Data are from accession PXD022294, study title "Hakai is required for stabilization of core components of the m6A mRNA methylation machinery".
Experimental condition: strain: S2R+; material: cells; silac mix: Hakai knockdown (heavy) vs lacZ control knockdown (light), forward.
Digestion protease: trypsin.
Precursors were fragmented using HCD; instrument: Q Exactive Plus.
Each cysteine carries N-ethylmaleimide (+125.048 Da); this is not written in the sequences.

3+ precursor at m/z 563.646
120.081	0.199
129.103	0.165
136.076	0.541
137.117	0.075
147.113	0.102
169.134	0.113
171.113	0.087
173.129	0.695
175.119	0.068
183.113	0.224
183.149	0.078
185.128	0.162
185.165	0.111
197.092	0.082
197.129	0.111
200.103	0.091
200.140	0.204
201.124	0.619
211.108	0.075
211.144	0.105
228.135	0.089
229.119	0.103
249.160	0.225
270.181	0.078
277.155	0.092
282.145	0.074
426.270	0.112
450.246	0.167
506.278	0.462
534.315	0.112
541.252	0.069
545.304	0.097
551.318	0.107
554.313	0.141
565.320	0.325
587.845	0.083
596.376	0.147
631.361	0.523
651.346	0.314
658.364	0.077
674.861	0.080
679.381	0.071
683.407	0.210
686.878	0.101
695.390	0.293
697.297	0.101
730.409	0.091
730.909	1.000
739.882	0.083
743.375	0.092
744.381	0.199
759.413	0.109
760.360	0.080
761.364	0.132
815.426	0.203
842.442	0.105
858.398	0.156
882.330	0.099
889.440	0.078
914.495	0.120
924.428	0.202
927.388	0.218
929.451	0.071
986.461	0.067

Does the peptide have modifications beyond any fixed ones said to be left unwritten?
Yes, a heavy SILAC label on R6 and a heavy SILAC label on R15.

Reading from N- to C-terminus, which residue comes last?
It is arginine (R).

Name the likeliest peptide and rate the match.
#1 EVAQSR[+10.0083]PEVSGLLQR[+10.0083] [firm]

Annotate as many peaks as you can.
y1: 185.128
a2: 201.124
b2-H2O: 211.108
b2: 229.119
y4²⁺: 270.181
b3-H2O: 282.145
y3: 426.270
y10²⁺: 587.845
y5: 596.376
y11²⁺: 631.361
y6: 683.407
y12-NH3²⁺: 686.878
y12²⁺: 695.390
y13²⁺: 730.909
b8-H2O: 889.440